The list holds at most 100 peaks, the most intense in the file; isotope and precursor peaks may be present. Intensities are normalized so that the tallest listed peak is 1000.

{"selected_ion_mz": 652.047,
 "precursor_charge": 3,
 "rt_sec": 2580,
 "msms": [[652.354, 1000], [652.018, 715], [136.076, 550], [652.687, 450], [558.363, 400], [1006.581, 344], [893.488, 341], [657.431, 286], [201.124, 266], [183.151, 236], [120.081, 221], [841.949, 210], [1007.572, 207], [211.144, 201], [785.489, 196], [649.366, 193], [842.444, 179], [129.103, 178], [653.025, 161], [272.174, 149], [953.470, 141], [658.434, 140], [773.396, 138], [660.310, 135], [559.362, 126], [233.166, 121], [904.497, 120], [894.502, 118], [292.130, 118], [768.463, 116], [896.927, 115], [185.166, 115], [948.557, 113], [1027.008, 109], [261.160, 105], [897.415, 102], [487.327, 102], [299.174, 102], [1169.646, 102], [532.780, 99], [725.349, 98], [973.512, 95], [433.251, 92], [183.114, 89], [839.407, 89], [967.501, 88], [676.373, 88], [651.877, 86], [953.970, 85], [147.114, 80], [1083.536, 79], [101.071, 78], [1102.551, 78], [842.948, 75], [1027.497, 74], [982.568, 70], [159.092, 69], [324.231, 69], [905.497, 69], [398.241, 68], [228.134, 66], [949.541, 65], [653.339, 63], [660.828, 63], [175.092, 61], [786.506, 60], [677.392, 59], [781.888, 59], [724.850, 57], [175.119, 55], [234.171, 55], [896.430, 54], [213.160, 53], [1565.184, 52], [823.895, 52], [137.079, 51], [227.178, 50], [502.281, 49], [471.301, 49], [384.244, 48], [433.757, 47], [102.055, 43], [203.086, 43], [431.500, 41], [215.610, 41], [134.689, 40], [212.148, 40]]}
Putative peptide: VLGLHEPFLYQVAGAVIK - high, 99%
Modifications: none
Elemental formula: C94H148N22O23
Explained intensity: 38%
Source protein: Alanine--tRNA ligase (alaS, A0A1M6ID53)
Residues: 312-329
Observed mass: 1953.119 Da
Residues whose order the peaks leave open: V1-L2, G3-E6, P7-F8, G14-I17
Ion assignments:
immonium Y 136.076
y(6) 558.363
b(9) 1006.581
b(8) 893.488
y(7) 657.431
immonium F 120.081
y(8) 785.489
b(6) 649.366
y(1)-18 129.103
y(7) M+1 658.434
y(6) M+1 559.362
internal FL-28 233.166
b(17)^2+ 904.497
internal YQ 292.130
y(8)-17 768.463
a(2) 185.166
y(9) 948.557
internal FL 261.160
y(5) 487.327
internal QVA 299.174
b(10) 1169.646
y(1) 147.114
immonium Q 101.071
internal QV 228.134
b(2) 213.160
immonium Y M+1 137.079
immonium E 102.055

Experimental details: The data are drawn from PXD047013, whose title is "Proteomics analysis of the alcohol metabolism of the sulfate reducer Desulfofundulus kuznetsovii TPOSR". Species: Desulfofundulus sp. TPOSR. Experimental condition: strain: TPOSR (DSM 110707); genome: GCF_011393055.1; material: cells; treatment: lactate (20 mM) as electron donor; time: mid-exponential phase. Enzyme: trypsin. Instrument: Orbitrap Exploris 480, HCD.